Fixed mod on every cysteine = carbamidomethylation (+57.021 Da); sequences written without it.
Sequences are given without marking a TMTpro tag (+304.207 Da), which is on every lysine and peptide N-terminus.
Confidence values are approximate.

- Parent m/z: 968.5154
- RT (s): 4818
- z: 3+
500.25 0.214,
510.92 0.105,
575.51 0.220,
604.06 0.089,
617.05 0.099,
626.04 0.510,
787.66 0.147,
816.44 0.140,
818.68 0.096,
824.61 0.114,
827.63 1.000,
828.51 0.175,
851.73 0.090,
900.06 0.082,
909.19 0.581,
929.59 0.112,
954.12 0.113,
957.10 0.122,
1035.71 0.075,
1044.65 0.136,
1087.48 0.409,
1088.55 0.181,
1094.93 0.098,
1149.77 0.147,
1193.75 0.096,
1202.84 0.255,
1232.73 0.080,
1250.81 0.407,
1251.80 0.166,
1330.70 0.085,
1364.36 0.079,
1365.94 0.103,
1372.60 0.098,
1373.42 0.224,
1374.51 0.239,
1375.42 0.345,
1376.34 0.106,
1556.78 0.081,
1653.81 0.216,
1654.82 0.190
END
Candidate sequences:
- SKPVETPPEQN(deam)GTLTSQPNNR (98%)
PTMs: deamidation on N11
Calculated mass: 2902.5282 Da
Error: -1.3 ppm
Intensity explained: 76%
Cleavages seen: 11 of 20
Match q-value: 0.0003
From protein: Synaptosomal-associated protein 29 (SNAP29, O95721)
Organism: Homo sapiens
Neutral mass: 2902.524 Da
Peaks accounted for:
500.25  y4
510.92  b4²⁺
575.51  b5²⁺
626.04  b6²⁺
787.66  b9²⁺
816.44  y7
818.68  y15-H2O²⁺
824.61  b2
827.63  y15²⁺
851.73  b10²⁺
900.06  b11-H2O²⁺
909.19  b11²⁺
929.59  y8
1035.71  b14-H2O²⁺
1044.65  b14²⁺
1087.48  y10
1088.55  y10 iso1
1149.77  b5
1193.75  b17-H2O²⁺
1202.84  b17²⁺
1232.73  b6-H2O
1250.81  b6
1251.80  b6 iso1
1330.70  y12
1556.78  y14
1653.81  y15
1654.82  y15 iso1

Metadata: The analysed material came from Homo sapiens. The sample: strain: HEK293A; material: cells; extract: streptavidin pulldown of biotinylated proteins; multiplexed conditions: Galphaq(Q209L)-TurboID, Galphaq(wild type)-TurboID, TurboID-CaaX control. The enzyme used for digestion was trypsin. How were the spectra acquired? On Orbitrap Fusion, using CID. The fragment scans are low resolution (about ±0.5 m/z).